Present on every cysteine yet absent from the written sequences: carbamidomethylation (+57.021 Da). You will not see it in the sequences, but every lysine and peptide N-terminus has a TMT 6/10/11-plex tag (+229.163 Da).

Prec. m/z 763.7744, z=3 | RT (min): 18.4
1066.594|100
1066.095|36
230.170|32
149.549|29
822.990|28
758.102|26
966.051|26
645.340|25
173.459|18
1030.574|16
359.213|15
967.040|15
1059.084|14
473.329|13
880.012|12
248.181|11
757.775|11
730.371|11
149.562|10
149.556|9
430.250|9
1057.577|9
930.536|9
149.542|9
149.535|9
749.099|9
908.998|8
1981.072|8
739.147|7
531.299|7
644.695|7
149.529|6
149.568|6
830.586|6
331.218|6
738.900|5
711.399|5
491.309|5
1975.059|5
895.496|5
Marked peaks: 230.170 whole tag; 822.990 y10++; 758.102 precursor-NH3+++; 966.051 y13++; 645.340 b4; 359.213 b1; 473.329 y2; 880.012 y11++; 757.775 precursor-H2O+++; 430.250 b2; 930.536 y12++; 908.998 b12++; 531.299 b3; 830.586 y3; 331.218 a1
What it could be:
* EATNPPVIQEEKPK with a sodium ion in place of a proton (+21.982 Da); the site is not settled [0.40]
Precursor neutral mass: 2288.301 Da

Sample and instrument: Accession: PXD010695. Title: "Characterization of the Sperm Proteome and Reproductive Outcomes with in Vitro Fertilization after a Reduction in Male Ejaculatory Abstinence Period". Biological source: Homo sapiens. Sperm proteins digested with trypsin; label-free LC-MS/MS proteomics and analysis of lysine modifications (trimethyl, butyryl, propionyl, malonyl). The sample: material: sperm from semen; clinical group: normal. Digestion: trypsin. Fragmentation was carried out by HCD, with Orbitrap Fusion as the instrument.